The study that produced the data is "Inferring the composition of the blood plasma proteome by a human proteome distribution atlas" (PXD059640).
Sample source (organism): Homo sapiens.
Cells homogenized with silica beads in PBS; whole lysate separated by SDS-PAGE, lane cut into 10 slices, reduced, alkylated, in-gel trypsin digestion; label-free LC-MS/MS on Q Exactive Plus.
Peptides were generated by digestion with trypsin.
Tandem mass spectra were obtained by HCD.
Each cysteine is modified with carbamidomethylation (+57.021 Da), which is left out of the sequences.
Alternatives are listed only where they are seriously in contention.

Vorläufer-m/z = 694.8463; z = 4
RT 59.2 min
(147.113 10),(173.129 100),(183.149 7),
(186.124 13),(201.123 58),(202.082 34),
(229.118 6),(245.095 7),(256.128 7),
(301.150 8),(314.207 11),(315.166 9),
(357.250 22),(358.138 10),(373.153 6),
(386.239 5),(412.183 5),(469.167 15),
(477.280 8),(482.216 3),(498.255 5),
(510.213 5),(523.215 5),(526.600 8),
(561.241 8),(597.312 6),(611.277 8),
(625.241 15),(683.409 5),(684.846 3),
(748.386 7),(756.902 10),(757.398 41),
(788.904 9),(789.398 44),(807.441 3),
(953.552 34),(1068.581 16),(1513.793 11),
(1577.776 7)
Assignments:
- y1, 147.11
- y3, 357.25
- y6, 683.41
- y8, 953.55
- y8^2, 477.28
- y9, 1068.58
- y13, 1577.78
- y13^2, 789.40
- y13^3, 526.60
- b2, 201.12
- b3, 314.21
- y13-CH4SO, 1513.79
- y13-CH4SO^2, 757.40
- b5-NH3, 498.26
- a2, 173.13
- SN internal, 202.08
- VE internal, 229.12
- PM(+15.99) internal, 245.10
- SNV internal, 301.15
- LSN internal, 315.17
- GDNA internal, 358.14
- PM(+15.99)Q internal, 373.15
- PM(+15.99)QH internal, 510.21
- PM(+15.99)QHN(+0.98) internal, 625.24
Putative peptide: SLLSNVEGDNAVPM(+15.99)QHN(+0.98)NRPTQPLK, fairly confident, 90%
PTMs: oxidation on M14 and deamidation on N17
Molecular formula: C116H190N36O41S
Theoretical neutral mass: 2775.3610 Da
Error: -1.8 ppm
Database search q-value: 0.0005
Taxon: Homo sapiens
Neutral mass: 2775.356 Da
Order taken from the database: S1-L2, S4-V12, P13-H16, N18-R19, P20-Q22, P23-L24